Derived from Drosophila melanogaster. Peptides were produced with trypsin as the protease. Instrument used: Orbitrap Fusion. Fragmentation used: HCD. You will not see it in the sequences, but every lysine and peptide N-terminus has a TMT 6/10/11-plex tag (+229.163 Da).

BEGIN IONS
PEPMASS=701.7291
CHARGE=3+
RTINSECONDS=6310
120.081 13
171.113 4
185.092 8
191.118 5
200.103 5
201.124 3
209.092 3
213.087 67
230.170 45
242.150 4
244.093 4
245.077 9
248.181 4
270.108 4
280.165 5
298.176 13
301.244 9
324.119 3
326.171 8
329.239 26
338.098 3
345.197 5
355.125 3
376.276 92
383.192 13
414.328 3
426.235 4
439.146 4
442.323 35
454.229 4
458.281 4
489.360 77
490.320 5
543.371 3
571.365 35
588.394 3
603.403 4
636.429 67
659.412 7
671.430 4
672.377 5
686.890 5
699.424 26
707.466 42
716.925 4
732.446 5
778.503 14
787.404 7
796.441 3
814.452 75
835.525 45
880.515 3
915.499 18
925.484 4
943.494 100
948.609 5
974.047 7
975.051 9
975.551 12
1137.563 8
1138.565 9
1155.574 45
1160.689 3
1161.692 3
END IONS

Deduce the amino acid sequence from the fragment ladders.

The precursor, m/z 701.7291 with charge state 3+, has neutral mass 2102.165 Da.

y series, reading in from the C-terminus, initial value water plus a proton (19.018):
y1 376.276: +357.258 = K(+229.16)
y2 489.360: +113.084 = L/I
y3 636.429: +147.069 = F
y4 707.466: +71.037 = A
y5 778.503: +71.037 = A
y6 835.525: +57.022 = G
y7 948.609: +113.084 = L/I
y9 1160.689: +212.080 = possibly D + P
Subtract the last y ion from the whole peptide (MH+): 942.48 = residues not identified by this step

Starting from a proton (1.007), the b series reads from the N-terminus:
b1 329.239: +328.232 = V with the terminal +229.16
b2 442.323: +113.084 = L/I
b3 571.365: +129.042 = E
b4 699.424: +128.059 = Q
b5 814.452: +115.028 = D
b6 943.494: +129.042 = E
b8 1155.574: +212.080 = possibly D + P

Combined: VLEQDE[gap 212.080]LGAAFLK. These steps give only the mass of each gap. L is written for L/I.

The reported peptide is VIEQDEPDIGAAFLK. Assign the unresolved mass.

PD accounts for the 212.080 gap (calc. 212.080).
Peptide mass: 2102.167 Da (calculated).

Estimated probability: 99%
Labelled peaks: 120.08 -> imm(F), 171.11 -> internal-IG, 185.09 -> internal-PD-CO, 200.10 -> internal-GAA, 213.09 -> internal-PD, 230.17 -> intact tag, 242.15 -> internal-IGA, 244.09 -> internal-QD, 245.08 -> internal-DE, 301.24 -> a1+, 326.17 -> internal-PDI, 329.24 -> b1+, 376.28 -> y1+, 383.19 -> internal-PDIG, 414.33 -> a2+, 442.32 -> b2+, 454.23 -> internal-PDIGA, 489.36 -> y2+, 543.37 -> a3+, 571.37 -> b3+, 636.43 -> y3+, 671.43 -> a4+, 699.42 -> b4+, 707.47 -> y4+, 778.50 -> y5+, 796.44 -> b5-H2O+, 814.45 -> b5+, 835.53 -> y6+, 915.50 -> a6+, 925.48 -> b6-H2O+, 943.49 -> b6+, 948.61 -> y7+, 1137.56 -> b8-H2O+, 1138.57 -> b8-H2O+ M+1, 1155.57 -> b8+, 1160.69 -> y9+, 1161.69 -> y9+ M+1